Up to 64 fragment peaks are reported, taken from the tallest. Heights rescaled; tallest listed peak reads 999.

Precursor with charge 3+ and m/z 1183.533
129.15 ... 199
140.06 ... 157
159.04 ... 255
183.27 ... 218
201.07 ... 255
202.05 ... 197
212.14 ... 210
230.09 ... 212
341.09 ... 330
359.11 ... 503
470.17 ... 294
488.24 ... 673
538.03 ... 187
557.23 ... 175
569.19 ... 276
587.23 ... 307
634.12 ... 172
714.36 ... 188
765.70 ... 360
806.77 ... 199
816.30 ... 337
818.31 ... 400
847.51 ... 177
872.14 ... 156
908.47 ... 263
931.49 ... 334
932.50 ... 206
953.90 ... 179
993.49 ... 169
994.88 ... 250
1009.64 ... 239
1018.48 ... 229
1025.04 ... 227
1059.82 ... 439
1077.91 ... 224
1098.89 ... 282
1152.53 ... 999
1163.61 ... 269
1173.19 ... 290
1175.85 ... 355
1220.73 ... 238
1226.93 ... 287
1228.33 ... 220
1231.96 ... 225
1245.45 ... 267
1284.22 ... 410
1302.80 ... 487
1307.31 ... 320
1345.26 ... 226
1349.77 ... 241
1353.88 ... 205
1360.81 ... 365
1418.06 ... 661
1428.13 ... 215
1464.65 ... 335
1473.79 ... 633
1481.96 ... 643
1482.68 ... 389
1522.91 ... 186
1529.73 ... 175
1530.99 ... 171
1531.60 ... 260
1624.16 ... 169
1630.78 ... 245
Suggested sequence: TGAEEVQDDNWGETTTAITGTSEHSISQEDIAR [confident]
Elemental formula: C145H226N42O62
Calculated monoisotopic mass: 3547.5823 Da
Matched intensity: 52%
Cleavages seen: 13 of 32
Organism: Mus musculus
Neutral mass: 3547.577 Da
Fragment ions: 212.14 b3-H2O, 230.09 b3, 341.09 y3-H2O or b4-H2O, 359.11 y3 or b4, 470.17 b5-H2O, 488.24 b5, 569.19 b6-H2O, 587.23 b6, 714.36 y6-NH3, 765.70 y14^2, 818.31 y7, 931.49 y8, 932.50 y8 13C, 1018.48 y9, 1059.82 y20^2, 1152.53 y22^2, 1228.33 b11-NH3, 1245.45 b11, 1302.80 y24^2, 1418.06 y26^2, 1464.65 b28-H2O^2, 1473.79 b28^2, 1481.96 y27^2, 1529.73 y14, 1531.60 y28^2, 1630.78 y15

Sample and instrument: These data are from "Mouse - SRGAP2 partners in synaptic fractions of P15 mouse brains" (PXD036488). The sample material stems from Mus musculus. Conditions of this sample: strain: Swiss; material: brain synaptic membrane fraction; time: postnatal day 15; extract: co-immunoprecipitation, on-bead tryptic digest. Proteins were subjected to digestion with trypsin. Fragmentation by HCD; spectra measured on Orbitrap Fusion. Fragment tolerance: 0.5 m/z.